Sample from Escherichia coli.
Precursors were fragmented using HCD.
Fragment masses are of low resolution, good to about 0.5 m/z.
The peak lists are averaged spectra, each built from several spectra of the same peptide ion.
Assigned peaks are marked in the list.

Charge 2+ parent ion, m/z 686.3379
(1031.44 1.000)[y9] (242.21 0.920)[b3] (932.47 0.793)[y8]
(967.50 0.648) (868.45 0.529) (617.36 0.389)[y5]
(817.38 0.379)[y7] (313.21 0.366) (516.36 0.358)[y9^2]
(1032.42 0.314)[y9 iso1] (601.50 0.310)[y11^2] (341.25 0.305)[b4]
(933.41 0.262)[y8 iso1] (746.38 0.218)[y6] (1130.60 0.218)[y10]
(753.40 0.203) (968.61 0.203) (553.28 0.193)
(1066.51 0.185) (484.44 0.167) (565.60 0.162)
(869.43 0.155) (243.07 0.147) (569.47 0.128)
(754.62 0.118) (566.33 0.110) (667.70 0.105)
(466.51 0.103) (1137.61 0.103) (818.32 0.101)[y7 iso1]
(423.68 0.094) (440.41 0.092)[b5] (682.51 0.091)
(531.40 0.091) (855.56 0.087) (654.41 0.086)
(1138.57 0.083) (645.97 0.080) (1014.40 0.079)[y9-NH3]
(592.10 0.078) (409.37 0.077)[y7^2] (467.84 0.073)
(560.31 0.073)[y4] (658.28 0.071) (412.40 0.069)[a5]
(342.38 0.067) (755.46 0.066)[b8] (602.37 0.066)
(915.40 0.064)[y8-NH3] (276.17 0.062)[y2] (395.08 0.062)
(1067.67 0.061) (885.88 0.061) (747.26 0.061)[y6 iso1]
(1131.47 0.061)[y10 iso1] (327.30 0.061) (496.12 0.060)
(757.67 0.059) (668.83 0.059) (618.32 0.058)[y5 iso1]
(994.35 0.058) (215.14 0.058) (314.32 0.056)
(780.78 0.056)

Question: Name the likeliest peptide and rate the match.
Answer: GLAVVDAEGHM[+15.9949]TR
Estimated confidence: confident, 99%

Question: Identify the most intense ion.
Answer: The m/z 1031.44 peak is y9, meaning the last 9 residues (VDAEGHMTR), charge 1+.

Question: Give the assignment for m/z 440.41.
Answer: m/z 440.41 is identified as b5, representing the first 5 residues (GLAVV), charge 1+.

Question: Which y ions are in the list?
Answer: y2, y4, y5, y6, y7, y8, y9, y10 and y11.